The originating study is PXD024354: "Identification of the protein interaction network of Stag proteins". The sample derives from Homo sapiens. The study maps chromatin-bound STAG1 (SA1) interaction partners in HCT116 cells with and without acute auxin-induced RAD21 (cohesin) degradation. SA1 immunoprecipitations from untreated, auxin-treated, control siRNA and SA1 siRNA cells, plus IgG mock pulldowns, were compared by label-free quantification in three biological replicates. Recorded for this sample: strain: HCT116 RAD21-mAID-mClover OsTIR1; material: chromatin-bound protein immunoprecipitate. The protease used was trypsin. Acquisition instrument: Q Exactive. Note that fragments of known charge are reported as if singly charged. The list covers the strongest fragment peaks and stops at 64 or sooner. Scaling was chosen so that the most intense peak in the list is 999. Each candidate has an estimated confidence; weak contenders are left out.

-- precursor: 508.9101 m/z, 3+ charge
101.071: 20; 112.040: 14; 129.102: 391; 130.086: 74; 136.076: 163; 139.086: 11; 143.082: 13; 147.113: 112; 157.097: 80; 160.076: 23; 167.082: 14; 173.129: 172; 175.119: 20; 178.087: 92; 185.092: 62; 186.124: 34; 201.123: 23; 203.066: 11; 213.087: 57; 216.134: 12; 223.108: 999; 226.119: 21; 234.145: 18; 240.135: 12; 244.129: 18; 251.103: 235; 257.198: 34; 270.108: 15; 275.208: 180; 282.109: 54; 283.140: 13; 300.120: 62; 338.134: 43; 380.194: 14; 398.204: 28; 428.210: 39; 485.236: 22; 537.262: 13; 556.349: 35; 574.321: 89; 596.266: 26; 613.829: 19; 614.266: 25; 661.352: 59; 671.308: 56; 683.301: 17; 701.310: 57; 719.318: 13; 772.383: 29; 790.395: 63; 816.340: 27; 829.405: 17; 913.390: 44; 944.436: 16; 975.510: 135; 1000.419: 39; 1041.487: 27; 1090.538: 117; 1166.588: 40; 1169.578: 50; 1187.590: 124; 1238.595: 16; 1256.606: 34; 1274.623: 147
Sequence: SYSPDGKESPSDKK (0.99)
Mods: none
Intensity explained: 78%
Backbone bonds with an ion: 9 of 13
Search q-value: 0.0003
Source protein: Matrin-3 (MATR3, P43243)
Species: Homo sapiens
Neutral mass: 1523.708 Da
Residues the ladder does not order: S1-Y2, G6-K7, P10-D12
What each peak is: a2+ 223.108; y1-H2O+ 129.102; b2+ 251.103; y2+ 275.208; imm Y 136.076; y12+ 1274.623; y9+ 975.510; y11+ 1187.590; y10+ 1090.538; y1+ 147.113; y5+ 574.321; int. SP-CO 157.097; y1-NH3+ 130.086; y7+ 790.395; int. SP 185.092; int. SPD 300.120; y6+ 661.352; int. PD 213.087; int. SPD-H2O 282.109; y11-H2O+ 1169.578; b3+ 338.134; y2-H2O+ 257.198; int. GK 186.124; y12-H2O+ 1256.606; y7-H2O+ 772.383; int. PDGK 398.204; int. DK 244.129; int. PDG 270.108; int. SP-H2O 167.082; y10-NH3++ 537.262; int. DK-CO 216.134; int. SD 203.066